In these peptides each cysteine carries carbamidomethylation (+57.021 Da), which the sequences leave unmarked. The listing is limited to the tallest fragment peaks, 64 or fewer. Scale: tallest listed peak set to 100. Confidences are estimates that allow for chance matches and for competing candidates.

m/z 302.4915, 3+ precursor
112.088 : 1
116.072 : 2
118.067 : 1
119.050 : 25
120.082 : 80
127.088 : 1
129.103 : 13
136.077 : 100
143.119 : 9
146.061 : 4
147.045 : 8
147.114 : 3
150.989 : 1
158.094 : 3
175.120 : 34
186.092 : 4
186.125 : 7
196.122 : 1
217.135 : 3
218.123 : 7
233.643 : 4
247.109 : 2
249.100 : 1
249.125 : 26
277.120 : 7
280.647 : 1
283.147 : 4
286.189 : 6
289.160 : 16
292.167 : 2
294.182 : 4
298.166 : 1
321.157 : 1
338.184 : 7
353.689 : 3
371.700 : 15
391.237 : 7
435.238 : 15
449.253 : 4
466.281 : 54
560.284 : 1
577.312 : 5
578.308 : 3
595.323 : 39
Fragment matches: y1 +R 175.120; y3 +YK 466.281; y3²⁺ 233.643; y4 +E 595.323; y4²⁺ 298.166; y5²⁺ +F 371.700; y1-NH3 158.094; y2-NH3 286.189; y3-NH3 449.253; y4-H2O 577.312; y4-H2O²⁺ 289.160; a2 283.147; FE-CO internal 249.125; FE internal 277.120; YK internal 292.167; imm R-NH3 112.088; imm F 120.082; imm Y 136.077
Top hit: YFEYKR
Posterior probability: 95%
Other candidates: nothing close
PTMs: none
Elemental formula: C44H60N10O11
Calculated mass: 904.4443 Da
Precursor error: +9.2 ppm
Explained intensity: 75%
Cleavages seen: 4 of 5
From protein: Centriolar and ciliogenesis-associated protein HYLS1 (HYLS1, Q96M11)
Protein positions: 216-221
Protein's organism: Homo sapiens
Order not fixed by the main ion series: Y4-K5

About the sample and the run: Organism: Homo sapiens. The peptides come from proteins digested with trypsin. MS2 fragmentation method: HCD.